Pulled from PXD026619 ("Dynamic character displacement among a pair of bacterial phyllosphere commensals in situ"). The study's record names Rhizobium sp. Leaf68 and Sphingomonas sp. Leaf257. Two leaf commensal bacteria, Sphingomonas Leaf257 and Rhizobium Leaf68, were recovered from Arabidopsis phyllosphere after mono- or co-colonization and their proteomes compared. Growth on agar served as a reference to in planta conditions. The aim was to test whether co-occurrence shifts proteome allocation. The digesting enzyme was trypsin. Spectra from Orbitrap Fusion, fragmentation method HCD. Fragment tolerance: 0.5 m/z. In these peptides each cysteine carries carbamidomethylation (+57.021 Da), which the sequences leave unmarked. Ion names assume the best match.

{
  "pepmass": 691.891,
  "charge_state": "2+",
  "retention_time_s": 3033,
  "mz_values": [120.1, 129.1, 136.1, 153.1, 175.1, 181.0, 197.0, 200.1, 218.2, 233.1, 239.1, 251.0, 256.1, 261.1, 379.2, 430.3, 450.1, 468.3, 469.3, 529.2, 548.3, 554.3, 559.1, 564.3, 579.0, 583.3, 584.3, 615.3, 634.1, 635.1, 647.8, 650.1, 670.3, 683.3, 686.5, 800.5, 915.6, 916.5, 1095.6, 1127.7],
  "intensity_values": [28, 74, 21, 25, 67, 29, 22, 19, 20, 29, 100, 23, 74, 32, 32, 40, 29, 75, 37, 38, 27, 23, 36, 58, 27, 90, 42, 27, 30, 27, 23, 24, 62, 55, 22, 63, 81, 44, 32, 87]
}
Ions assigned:
239.1,b2-NH3
583.3,b5
1127.7,y10
915.6,y8
468.3,b4
256.1,b2
175.1,y1
800.5,y7
564.3,y10²⁺
683.3,precursor-H2O²⁺
916.5,y8+i
584.3,b5+i
1095.6,b10
548.3,b10²⁺
Possible identities:
  VRPDDLTAQVIR | 0.90
Modifications: none; Formula: C59H103N19O19; Matched intensity: 53%; Bond coverage: 5 of 11; Neutral mass: 1381.767 Da; Order not shown by the fragments: V1-R2, P3-D4, L6-V10